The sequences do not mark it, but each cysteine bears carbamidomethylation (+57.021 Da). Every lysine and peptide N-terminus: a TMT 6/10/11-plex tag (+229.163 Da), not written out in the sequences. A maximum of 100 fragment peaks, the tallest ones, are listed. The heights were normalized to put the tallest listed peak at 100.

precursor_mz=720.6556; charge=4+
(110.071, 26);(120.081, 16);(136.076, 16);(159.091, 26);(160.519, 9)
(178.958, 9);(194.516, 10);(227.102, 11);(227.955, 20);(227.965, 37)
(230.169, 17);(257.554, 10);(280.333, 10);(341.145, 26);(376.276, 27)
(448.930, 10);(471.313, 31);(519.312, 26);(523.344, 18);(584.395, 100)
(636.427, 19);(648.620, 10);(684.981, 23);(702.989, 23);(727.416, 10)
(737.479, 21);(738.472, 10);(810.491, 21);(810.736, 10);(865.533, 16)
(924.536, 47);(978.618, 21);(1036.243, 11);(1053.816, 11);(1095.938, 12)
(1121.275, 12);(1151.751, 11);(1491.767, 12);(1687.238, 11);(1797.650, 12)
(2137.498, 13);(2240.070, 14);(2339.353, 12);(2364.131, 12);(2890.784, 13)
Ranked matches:
- QLLPENLLAAADGNDHIQTIFK, 90%
Calculated mass: 2878.5958 Da
Error: -0.9 ppm
Backbone bonds with an ion: 10 of 21
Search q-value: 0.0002
Precursor neutral mass: 2878.593 Da
Ions assigned: 376.276 -> y1, 523.344 -> y2, 636.427 -> y3, 737.479 -> y4, 865.533 -> y5, 978.618 -> y6, 471.313 -> b2, 584.395 -> b3, 810.491 -> b5, 924.536 -> b6, 227.102 -> int PE, 341.145 -> int PEN, 110.071 -> immonium H, 120.081 -> immonium F, 230.169 -> intact tag

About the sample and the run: Organism of origin: Drosophila melanogaster. Experimental condition: material: embryos; time: 18-24 h after egg laying; extract: anti-HA immunoprecipitation; mixed conditions: BRWD3-HA IP and Oregon-R control IP, 3 replicates each. Digestion was done with trypsin. Instrument used: Orbitrap Fusion. Fragmentation used: HCD.